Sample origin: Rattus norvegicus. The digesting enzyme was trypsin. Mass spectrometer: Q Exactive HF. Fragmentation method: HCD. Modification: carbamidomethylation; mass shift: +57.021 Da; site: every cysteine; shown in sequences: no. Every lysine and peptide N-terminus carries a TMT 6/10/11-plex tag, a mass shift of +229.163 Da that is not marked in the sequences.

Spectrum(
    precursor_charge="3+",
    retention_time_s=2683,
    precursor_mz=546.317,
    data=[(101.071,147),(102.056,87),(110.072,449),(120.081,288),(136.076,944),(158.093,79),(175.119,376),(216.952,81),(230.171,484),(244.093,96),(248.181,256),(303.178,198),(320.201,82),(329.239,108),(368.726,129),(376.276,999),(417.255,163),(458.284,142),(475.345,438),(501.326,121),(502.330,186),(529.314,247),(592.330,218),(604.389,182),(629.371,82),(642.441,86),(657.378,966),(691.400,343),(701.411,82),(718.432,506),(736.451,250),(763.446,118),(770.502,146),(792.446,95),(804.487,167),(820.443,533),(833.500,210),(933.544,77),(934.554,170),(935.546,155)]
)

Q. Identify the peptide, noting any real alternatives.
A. DLAQYVNEVK, near certain, 99%

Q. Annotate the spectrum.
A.
* 101.071 = Q immonium
* 102.056 = E immonium
* 136.076 = Y immonium
* 230.171 = cleaved tag
* 244.093 = internal NE
* 376.276 = y1
* 458.284 = b2
* 475.345 = y2
* 501.326 = a3
* 529.314 = b3
* 604.389 = y3
* 657.378 = b4
* 701.411 = y4-NH3
* 718.432 = y4
* 792.446 = a5
* 820.443 = b5

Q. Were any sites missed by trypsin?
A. Zero.

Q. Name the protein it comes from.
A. Vav guanine nucleotide exchange factor 3 (Vav3, F1LWB1), residues 363 to 372; the same sequence is also encoded elsewhere (other genes: 1).